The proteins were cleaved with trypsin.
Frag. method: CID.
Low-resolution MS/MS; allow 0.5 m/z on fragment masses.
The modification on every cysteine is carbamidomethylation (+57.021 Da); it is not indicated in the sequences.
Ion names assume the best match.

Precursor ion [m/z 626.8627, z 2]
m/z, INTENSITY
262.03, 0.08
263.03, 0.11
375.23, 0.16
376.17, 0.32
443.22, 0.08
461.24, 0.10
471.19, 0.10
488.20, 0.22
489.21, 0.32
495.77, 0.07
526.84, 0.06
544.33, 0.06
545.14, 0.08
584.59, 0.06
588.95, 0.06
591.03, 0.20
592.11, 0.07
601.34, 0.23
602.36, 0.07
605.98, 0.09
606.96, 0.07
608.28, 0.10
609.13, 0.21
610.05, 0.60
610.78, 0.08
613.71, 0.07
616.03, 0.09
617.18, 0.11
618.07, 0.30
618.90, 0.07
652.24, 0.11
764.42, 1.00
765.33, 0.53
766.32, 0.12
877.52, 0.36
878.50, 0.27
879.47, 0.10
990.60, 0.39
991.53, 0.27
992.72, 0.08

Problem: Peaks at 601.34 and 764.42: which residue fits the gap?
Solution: The peaks are 163.08 apart, matching tyrosine (Y) with residue mass 163.06.

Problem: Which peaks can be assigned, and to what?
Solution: 262.03: y2 | 263.03: b2 | 375.23: y3 | 376.17: b3 | 461.24: a4 | 471.19: b4-H2O or y4-NH3 | 488.20: y4 | 489.21: b4 | 495.77: y8 2+ | 544.33: y9-H2O 2+ | 601.34: y5 | 602.36: y5 isotope | 618.07: parent-H2O 2+ | 652.24: b5 | 764.42: y6 | 877.52: y7 | 878.50: b7 | 879.47: b7 isotope | 990.60: y8

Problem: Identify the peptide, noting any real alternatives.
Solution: FDLIYLILDK, probability 99%

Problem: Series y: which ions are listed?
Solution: y2, y3, y4, y5, y6, y7 and y8.

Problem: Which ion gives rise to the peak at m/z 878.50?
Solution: Peak at m/z 878.50, assigned b7: the first 7 residues (FDLIYLI), charge 1+.